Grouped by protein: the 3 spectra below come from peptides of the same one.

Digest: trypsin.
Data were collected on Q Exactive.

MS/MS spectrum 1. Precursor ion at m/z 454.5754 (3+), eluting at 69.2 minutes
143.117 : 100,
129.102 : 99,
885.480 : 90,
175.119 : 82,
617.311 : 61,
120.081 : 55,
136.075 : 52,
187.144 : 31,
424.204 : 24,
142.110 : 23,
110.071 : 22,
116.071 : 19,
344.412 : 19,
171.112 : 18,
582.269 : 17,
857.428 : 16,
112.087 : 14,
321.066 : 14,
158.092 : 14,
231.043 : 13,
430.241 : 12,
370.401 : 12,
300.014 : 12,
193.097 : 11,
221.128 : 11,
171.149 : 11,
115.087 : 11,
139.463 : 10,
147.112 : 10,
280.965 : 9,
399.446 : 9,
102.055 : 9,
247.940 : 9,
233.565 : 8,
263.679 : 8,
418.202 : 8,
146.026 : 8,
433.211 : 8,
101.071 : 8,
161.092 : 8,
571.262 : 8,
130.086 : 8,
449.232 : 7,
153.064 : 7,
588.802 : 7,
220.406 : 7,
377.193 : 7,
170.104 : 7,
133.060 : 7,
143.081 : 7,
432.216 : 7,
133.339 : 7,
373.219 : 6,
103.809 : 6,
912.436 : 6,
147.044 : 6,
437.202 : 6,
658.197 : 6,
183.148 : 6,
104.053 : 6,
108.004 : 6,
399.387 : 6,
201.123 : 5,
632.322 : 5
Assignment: KGYRPQFYFR (confidence 99%)
Labelled peaks: 101.071: Q immonium; 112.087: R-NH3 immonium; 120.081: F immonium; 136.075: Y immonium; 158.092: y1-NH3+; 175.119: y1+; 377.193: int(GYR); 588.802: y8++; 617.311: y9++; 632.322: y4+; 857.428: y6+

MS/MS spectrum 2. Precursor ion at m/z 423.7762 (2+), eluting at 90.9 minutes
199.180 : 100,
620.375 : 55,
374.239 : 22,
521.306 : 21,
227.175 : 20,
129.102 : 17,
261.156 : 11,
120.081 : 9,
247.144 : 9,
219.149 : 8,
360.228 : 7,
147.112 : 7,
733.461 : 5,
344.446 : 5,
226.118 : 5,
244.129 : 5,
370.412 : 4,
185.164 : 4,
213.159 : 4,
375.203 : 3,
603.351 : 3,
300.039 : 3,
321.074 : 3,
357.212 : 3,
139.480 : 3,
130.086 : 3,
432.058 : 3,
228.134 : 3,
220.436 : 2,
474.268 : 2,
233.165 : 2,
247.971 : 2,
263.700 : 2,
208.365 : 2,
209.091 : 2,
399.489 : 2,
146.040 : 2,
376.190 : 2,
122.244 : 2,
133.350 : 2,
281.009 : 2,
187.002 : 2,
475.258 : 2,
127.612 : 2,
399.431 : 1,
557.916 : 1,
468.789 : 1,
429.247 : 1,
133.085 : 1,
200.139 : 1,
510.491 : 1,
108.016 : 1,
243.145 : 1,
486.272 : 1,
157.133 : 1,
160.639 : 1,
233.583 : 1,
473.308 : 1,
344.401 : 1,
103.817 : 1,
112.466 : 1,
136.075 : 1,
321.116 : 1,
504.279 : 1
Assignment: IIVFLNK (confidence 99%)
Labelled peaks: 120.081: F immonium; 129.102: y1-H2O+; 130.086: y1-NH3+; 147.112: y1+; 185.164: int(IV-CO); 199.180: a2+; 200.139: int(LN-CO); 213.159: int(IV); 219.149: int(VF-CO); 227.175: b2+; 228.134: int(LN); 243.145: y2-H2O+; 244.129: y2-NH3+; 247.144: int(VF); 261.156: y2+; 357.212: y3-NH3+; 360.228: int(IVF); 374.239: y3+; 375.203: int(FLN); 473.308: b4+; 474.268: int(VFLN); 504.279: y4-NH3+; 521.306: y4+; 603.351: y5-NH3+; 620.375: y5+; 733.461: y6+

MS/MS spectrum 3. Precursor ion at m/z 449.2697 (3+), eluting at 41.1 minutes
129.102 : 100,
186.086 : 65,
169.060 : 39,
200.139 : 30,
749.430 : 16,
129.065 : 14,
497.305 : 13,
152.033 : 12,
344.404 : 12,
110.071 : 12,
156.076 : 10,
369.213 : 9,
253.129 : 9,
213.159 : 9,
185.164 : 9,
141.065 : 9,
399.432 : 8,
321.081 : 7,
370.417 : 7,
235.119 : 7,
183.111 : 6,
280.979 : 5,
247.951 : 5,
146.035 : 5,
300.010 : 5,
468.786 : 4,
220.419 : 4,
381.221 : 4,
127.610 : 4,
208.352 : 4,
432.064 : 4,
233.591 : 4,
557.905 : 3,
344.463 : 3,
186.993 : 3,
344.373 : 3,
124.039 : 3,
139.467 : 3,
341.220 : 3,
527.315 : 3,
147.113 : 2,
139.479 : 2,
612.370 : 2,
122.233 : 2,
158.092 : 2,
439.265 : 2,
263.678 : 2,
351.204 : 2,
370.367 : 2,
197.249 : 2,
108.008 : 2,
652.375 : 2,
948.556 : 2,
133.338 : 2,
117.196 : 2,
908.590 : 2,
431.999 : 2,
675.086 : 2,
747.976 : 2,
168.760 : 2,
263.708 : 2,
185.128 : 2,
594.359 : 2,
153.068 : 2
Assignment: GQVLAKPGTIKPH (confidence 99%)
Labelled peaks: 110.071: H immonium; 156.076: y1+; 158.092: a2+; 169.060: b2-NH3+; 186.086: b2+; 235.119: y2-H2O+; 253.129: y2+; 369.213: int(PGTI); 381.221: y3+; 439.265: y8++; 497.305: int(PGTIK); 594.359: int(PGTIKP); 652.375: y6+; 749.430: y7+; 948.556: y9+

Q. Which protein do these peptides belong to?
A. Elongation factor Tu (tufA, P0A6N3, Escherichia coli).

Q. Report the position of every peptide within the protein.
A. IIVFLNK (131-137), GQVLAKPGTIKPH (290-302), KGYRPQFYFR (325-334).

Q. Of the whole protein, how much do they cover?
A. The protein has 394 residues and they cover 30 of them (8%).